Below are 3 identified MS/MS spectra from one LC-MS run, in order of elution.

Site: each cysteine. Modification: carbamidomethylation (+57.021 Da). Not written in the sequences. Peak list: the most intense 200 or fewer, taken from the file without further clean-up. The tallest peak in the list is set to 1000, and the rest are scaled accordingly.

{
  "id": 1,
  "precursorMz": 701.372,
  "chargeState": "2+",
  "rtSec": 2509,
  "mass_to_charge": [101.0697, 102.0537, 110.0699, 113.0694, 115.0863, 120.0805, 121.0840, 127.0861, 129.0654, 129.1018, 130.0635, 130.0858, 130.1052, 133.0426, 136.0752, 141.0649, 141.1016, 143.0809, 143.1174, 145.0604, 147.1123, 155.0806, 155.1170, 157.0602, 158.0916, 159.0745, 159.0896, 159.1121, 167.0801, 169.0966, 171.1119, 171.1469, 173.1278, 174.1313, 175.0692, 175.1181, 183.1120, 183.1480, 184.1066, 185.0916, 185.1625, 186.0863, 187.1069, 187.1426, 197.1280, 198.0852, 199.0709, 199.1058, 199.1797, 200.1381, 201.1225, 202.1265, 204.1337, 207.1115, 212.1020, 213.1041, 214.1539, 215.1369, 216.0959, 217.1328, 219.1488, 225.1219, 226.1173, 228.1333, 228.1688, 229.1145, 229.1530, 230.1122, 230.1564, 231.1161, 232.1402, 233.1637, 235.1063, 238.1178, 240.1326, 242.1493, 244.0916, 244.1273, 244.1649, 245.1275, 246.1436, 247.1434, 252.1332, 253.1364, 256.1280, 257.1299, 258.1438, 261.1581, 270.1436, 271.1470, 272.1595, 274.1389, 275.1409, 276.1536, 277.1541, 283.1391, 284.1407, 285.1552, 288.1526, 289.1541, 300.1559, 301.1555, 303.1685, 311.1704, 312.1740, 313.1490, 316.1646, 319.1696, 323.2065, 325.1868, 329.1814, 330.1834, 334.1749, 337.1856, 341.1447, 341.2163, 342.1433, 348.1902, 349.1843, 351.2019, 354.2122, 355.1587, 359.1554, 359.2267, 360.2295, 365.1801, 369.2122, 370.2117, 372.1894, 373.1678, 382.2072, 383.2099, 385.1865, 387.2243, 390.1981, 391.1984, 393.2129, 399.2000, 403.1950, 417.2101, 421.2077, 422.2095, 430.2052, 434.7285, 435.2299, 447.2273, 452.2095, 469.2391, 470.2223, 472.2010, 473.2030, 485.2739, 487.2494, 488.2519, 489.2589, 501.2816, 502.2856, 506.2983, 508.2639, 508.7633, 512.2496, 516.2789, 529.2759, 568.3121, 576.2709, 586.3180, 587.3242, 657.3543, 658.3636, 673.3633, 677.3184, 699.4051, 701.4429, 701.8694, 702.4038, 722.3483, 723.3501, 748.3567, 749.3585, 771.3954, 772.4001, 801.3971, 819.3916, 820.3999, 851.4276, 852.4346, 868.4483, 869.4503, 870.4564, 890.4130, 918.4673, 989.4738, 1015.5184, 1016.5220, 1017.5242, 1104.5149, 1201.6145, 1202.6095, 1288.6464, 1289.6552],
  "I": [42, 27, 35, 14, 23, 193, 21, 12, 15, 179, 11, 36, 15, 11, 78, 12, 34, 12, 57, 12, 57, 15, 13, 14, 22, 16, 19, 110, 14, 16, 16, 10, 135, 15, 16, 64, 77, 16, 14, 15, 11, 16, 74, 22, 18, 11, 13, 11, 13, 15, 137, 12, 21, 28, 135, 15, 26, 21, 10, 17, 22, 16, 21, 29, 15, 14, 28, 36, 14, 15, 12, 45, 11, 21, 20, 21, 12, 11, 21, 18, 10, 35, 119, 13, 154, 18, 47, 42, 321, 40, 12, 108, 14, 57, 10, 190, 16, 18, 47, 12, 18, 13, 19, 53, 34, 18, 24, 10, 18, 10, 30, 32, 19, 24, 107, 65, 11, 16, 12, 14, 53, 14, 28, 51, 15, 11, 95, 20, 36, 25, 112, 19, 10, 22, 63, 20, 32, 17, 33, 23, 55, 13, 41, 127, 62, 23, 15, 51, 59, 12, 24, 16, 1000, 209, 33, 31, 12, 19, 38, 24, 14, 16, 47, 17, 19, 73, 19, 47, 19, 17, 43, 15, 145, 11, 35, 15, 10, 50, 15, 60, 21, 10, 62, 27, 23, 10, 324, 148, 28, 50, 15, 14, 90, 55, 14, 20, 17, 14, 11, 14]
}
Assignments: 147.1123 y1, 276.1536 y2, 390.1981 y3, 487.2494 y4, 586.3180 y5, 657.3543 y6, 329.1814 y6^2+, 771.3954 y7, 868.4483 y8, 434.7285 y8^2+, 1015.5184 y9, 508.2639 y9^2+, 1201.6145 y11, 1288.6464 y12, 201.1225 b2, 288.1526 b3, 387.2243 b4, 129.1018 y1-H2O, 130.0858 y1-NH3, 258.1438 y2-H2O, 372.1894 y3-H2O, 373.1678 y3-NH3, 469.2391 y4-H2O, 470.2223 y4-NH3, 568.3121 y5-H2O, 851.4276 y8-NH3, 183.1120 b2-H2O, 270.1436 b3-H2O, 369.2122 b4-H2O, 516.2789 b5-H2O, 173.1278 a2, 359.2267 a4, 143.1174 int(AV-CO), 157.0602 int(SS-H2O), 158.0916 int(NA-CO), 159.1121 int(SV-CO), 169.0966 int(SV-H2O), 171.1119 int(AV), 175.0692 int(SS), 184.1066 int(PN-CO), 186.0863 int(NA), 187.1069 int(SV), 197.1280 int(VP), 212.1020 int(PN), 216.0959 int(NE-CO), 217.1328 int(FP-CO), 219.1488 int(VF-CO), 244.0916 int(NE), 245.1275 int(FP), 247.1434 int(VF), 256.1280 int(SSV-H2O), 274.1389 int(SSV), 283.1391 int(PNA), 285.1552 int(NAV), 311.1704 int(VPN), 316.1646 int(SVF-H2O), 334.1749 int(SVF), 341.1447 int(PNE), 382.2072 int(PNAV), 421.2077 int(SSVF), 430.2052 int(FPNA), 102.0537 imm E, 120.0805 imm F, 121.0840 imm F M+1, 130.1052 y1-H2O M+1, 174.1313 a2 M+1, 202.1265 b2 M+1, 213.1041 int(PN) M+1, 257.1299 int(SSV-H2O) M+1, 271.1470 b3-H2O M+1, 275.1409 int(SSV) M+1, 277.1541 y2 M+1, 284.1407 int(PNA) M+1, 289.1541 b3 M+1, 360.2295 a4 M+1, 370.2117 b4-H2O M+1, 383.2099 int(PNAV) M+1, 391.1984 y3 M+1, 422.2095 int(SSVF) M+1, 435.2299 y8^2+ M+1, 488.2519 y4 M+1, 489.2589 y4 M+2, 508.7633 y9^2+ M+1, 587.3242 y5 M+1, 658.3636 y6 M+1, 772.4001 y7 M+1, 852.4346 y8-NH3 M+1, 869.4503 y8 M+1, 870.4564 y8 M+2, 1016.5220 y9 M+1, 1017.5242 y9 M+2, 1202.6095 y11 M+1, 1289.6552 y12 M+1
Best candidate: ISSVFPNAVPNEK
Confidence: secure
Cleavages seen: 12 of 12
Source protein: Limiting CO2-inducible protein B/C beta carbonyic anhydrase domain-containing protein (pt32401, A0A173M023)
Protein positions: 306-318

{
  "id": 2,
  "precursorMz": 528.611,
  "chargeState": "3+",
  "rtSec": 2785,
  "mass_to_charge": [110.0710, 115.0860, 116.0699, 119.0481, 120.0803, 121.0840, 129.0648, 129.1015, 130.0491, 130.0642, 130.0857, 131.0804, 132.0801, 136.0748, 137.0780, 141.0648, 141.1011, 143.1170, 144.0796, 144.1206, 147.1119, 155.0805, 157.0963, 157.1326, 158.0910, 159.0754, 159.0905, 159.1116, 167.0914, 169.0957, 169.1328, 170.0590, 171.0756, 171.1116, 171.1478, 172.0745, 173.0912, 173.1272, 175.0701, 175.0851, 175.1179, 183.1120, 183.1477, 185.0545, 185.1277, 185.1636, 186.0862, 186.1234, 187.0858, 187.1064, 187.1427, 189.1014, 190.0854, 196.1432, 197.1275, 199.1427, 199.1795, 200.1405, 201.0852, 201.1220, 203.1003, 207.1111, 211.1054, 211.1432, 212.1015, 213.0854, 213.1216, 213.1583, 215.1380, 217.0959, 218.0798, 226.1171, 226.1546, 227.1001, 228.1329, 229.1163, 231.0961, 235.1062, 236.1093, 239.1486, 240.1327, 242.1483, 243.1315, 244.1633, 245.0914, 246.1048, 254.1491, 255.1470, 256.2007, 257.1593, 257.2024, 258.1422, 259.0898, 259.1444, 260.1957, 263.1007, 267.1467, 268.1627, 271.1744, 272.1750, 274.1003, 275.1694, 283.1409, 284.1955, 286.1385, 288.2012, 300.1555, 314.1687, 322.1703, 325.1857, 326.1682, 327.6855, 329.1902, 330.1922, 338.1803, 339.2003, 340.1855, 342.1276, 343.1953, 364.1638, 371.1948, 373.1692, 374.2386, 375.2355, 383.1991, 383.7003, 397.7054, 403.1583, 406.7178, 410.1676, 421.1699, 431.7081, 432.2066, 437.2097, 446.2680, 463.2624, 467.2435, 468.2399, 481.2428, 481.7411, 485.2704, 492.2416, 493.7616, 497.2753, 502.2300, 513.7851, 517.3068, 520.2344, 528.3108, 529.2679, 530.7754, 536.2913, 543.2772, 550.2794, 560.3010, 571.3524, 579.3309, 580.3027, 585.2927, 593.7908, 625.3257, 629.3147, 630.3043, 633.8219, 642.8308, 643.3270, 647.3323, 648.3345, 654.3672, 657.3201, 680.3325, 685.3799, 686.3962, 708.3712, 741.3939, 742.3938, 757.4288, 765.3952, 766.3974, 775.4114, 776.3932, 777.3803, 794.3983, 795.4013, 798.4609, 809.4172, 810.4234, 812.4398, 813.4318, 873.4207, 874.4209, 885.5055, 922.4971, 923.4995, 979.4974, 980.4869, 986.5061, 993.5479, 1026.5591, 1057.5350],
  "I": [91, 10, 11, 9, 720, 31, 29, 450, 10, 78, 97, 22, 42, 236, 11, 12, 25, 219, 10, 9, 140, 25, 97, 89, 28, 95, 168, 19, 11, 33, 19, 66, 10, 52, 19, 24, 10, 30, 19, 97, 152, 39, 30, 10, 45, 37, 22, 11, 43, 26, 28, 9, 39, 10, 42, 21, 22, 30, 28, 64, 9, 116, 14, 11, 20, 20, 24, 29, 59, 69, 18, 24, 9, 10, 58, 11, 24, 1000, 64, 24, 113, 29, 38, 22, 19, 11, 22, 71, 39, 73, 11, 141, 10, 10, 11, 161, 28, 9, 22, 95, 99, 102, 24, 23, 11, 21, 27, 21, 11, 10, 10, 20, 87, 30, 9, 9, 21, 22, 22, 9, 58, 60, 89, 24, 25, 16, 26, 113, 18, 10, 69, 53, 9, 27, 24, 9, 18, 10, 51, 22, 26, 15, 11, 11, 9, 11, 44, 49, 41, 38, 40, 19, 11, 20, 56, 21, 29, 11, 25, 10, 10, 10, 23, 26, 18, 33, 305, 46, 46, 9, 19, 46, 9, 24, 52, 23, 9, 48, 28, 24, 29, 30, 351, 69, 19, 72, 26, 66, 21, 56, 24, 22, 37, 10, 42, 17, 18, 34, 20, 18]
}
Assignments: 175.1179 y1, 288.2012 y2, 375.2355 y3, 446.2680 y4, 517.3068 y5, 654.3672 y6, 327.6855 y6^2+, 741.3939 y7, 371.1948 y7^2+, 812.4398 y8, 406.7178 y8^2+, 463.2624 y9^2+, 1026.5591 y10, 513.7851 y10^2+, 642.8308 y12^2+, 158.0910 y1-NH3, 271.1744 y2-NH3, 633.8219 y12-H2O^2+, 272.1750 a2, 110.0710 imm H, 159.0905 imm W, 742.3938 y7 M+1
Best candidate: WIEETLASHAASLR
Confidence: probable
Cleavages seen: 11 of 13
Source protein: Uncharacterized protein (PHATRDRAFT_49367, B7GAD1)
Protein positions: 692-705
Probably co-isolated: AYVSALGFYNTHLK [z=3] - 147.1119 y1, 235.1062 b2, 260.1957 y2, 492.2416 b5, 775.4114 y6, 809.4172 b8, 979.4974 y8

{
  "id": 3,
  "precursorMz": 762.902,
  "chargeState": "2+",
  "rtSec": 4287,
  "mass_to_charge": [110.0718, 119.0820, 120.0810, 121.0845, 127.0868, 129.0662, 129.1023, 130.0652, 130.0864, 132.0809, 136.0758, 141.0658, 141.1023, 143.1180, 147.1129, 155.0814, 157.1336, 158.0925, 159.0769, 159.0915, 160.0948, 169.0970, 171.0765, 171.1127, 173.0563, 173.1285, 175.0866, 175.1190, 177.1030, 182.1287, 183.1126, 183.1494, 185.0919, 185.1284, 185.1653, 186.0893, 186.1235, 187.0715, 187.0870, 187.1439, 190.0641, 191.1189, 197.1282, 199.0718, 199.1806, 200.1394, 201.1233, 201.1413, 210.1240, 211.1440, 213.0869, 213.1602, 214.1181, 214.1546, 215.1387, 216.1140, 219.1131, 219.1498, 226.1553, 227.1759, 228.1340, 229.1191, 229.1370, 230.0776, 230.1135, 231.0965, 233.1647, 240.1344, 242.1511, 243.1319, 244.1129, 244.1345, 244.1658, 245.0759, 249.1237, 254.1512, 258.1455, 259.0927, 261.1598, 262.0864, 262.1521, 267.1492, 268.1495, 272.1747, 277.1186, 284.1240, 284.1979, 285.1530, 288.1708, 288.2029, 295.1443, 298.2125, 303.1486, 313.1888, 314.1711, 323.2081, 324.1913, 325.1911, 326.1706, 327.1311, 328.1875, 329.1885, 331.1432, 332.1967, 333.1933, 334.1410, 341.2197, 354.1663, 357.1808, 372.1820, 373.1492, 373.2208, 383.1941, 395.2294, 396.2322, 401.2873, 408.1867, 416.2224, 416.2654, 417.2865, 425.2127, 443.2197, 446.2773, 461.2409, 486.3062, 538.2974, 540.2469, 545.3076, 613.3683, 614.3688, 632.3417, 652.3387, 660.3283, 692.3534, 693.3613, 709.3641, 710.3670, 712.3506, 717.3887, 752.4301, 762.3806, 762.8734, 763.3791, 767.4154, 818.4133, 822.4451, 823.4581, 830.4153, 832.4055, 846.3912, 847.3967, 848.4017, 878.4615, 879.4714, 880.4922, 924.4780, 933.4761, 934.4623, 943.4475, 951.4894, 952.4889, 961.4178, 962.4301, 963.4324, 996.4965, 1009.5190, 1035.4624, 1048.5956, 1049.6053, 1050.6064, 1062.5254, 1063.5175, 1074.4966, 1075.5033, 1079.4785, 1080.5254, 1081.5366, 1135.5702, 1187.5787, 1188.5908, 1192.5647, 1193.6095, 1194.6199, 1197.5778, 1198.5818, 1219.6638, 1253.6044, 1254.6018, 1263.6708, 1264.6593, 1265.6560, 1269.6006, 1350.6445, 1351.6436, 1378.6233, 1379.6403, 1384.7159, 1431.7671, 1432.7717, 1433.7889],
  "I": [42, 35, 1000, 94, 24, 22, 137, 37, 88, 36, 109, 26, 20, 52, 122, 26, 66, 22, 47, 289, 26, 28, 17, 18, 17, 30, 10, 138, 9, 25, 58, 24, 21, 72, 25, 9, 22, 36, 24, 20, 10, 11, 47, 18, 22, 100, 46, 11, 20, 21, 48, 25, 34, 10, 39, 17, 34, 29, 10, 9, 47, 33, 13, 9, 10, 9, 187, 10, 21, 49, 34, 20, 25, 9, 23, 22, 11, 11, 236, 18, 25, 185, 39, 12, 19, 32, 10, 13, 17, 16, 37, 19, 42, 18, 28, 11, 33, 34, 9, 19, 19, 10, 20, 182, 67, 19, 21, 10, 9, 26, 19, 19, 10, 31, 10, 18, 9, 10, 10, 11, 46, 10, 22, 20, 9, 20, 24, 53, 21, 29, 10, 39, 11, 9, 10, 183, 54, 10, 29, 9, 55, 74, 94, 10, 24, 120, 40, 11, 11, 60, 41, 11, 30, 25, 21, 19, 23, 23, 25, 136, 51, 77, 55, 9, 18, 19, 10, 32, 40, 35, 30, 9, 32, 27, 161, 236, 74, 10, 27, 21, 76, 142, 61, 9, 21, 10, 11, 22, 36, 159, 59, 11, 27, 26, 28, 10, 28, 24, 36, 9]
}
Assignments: 175.1190 y1, 262.1521 y2, 425.2127 y3, 538.2974 y4, 652.3387 y5, 709.3641 y6, 822.4451 y7, 951.4894 y8, 1080.5254 y9, 1193.6095 y10, 1264.6593 y11, 261.1598 b2, 332.1967 b3, 1263.6708 b11, 158.0925 y1-NH3, 408.1867 y3-NH3, 933.4761 y8-H2O, 934.4623 y8-NH3, 1062.5254 y9-H2O, 233.1647 a2, 143.1180 int(LG-CO), 157.1336 int(AL-CO), 171.1127 int(LG), 185.1284 int(AL), 191.1189 int(FA-CO), 215.1387 int(LE-CO), 219.1131 int(FA), 231.0965 int(EE-CO), 243.1319 int(LE), 259.0927 int(EE), 314.1711 int(ALE), 461.2409 int(FALE), 120.0810 imm F, 136.0758 imm Y, 121.0845 imm F M+1, 244.1345 int(LE) M+1, 710.3670 y6 M+1, 952.4889 y8 M+1, 1081.5366 y9 M+1, 1194.6199 y10 M+1, 1265.6560 y11 M+1
Best candidate: LFALEELGNIYSR
Confidence: probable
Cleavages seen: 11 of 12
Source protein: O-acetylhomoserine (PHATRDRAFT_50964, B7G117)
Protein positions: 51-63
Probably co-isolated: QVLALVDLPDAVGIQHPDILR [z=3] - 228.1340 b2, 288.2029 y2, 341.2197 b3, 401.2873 y3, 613.3683 y5, 1048.5956 y9

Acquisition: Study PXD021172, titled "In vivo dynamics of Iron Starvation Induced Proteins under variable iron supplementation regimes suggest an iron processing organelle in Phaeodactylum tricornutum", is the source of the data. Taxonomy: Phaeodactylum tricornutum. The proteins were cleaved with trypsin. Note that the instrument was Q Exactive Plus.